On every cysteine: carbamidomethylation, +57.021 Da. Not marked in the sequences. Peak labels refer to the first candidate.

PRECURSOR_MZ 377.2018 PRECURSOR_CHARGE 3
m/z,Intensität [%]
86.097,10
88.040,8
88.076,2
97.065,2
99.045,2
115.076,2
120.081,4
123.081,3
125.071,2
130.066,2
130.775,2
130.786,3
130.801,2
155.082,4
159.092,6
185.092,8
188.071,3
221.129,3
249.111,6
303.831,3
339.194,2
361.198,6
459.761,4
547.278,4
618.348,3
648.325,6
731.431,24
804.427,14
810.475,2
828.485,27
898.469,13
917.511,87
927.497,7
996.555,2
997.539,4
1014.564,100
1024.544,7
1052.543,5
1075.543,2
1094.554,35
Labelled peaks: 361.198 [y2 +RW]; 547.278 [y3 +W]; 648.325 [y4 +T]; 804.427 [y5 +R]; 917.511 [y6 +L]; 1014.564 [y7 +P]; 996.555 [y7-H2O]; 997.539 [y7-NH3]; 88.040 [a1]; 185.092 [a2]; 810.475 [internal PLRTWR]; 86.097 [imm(L/I)]; 159.092 [imm(W)]
Proposed peptides:
#1 DPLRTWRW, 0.99
Modified residues: none; Elemental formula: C53H76N16O12; Precursor error: +0.6 ppm; Matched intensity: 60%; Cleavages seen: 6 of 7; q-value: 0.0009; Order not fixed by the main ion series: R7-W8

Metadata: Taxonomy: Homo sapiens. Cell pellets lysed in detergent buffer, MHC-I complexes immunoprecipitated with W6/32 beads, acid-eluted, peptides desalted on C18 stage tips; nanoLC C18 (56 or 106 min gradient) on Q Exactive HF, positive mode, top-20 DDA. Enzyme: none (no digestion step). MS/MS acquired on Q Exactive HF.